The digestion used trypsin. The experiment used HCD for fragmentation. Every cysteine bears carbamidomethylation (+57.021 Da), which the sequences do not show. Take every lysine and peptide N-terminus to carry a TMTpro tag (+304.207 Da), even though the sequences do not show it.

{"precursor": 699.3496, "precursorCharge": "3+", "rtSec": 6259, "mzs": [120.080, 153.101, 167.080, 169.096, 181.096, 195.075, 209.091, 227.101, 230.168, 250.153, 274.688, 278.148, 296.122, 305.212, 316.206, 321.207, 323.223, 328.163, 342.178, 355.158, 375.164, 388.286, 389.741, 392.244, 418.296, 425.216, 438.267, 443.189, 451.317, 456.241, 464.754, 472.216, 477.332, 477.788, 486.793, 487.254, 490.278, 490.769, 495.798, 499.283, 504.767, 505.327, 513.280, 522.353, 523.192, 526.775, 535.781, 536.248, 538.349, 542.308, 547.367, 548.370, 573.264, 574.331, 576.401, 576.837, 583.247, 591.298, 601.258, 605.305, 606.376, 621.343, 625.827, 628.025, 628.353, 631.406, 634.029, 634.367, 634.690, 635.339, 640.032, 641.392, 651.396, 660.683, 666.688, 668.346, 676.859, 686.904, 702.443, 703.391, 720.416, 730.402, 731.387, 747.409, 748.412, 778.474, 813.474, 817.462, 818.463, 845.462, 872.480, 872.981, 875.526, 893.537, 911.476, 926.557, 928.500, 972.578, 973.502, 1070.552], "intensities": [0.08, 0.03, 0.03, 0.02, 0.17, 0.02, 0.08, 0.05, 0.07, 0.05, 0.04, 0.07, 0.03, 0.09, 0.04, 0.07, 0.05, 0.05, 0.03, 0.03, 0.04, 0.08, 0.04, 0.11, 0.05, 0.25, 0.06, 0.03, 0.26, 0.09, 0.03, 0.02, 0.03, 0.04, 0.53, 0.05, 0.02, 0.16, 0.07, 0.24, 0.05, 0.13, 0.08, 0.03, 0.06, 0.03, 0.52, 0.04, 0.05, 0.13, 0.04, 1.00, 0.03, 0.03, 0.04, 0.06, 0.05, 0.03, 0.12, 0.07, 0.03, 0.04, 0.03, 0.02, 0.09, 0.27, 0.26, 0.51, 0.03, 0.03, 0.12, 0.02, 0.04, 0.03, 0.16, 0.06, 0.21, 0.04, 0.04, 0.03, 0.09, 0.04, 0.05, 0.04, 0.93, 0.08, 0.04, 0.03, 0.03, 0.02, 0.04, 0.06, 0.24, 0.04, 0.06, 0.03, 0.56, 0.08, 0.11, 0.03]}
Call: SLENPT[Phospho]PPFT[Phospho]PK
Estimated probability: 99%
Modified residues: phosphorylation on T6 and phosphorylation on T10 | Molecular formula: C77[13C]14H146N16[15N]4O31P2 | Matched intensity: 60% | Observed mass: 2095.027 Da | Order taken from the database: P8-T10
Peaks accounted for: 451.317 = y1; 548.370 = y2; 274.688 = y2^2; 973.502 = y5; 487.254 = y5^2; 1070.552 = y6; 535.781 = y6^2; 392.244 = b1; 505.327 = b2; 634.367 = b3; 748.412 = b4; 845.462 = b5; 631.406 = y3-98; 316.206 = y3-98^2; 778.474 = y4-98; 389.741 = y4-98^2; 875.526 = y5-98; 438.267 = y5-98^2; 972.578 = y6-98; 486.793 = y6-98^2; 526.775 = y6-18^2; 625.827 = y8-98^2; 730.402 = b4-18; 731.387 = b4-17; 928.500 = b6-98; 477.332 = a2; 606.376 = a3; 720.416 = a4; 666.688 = parent-98^3; 342.178 = internal PPF; 523.192 = internal T[Phospho]PPF; 120.080 = imm. F; 305.212 = intact tag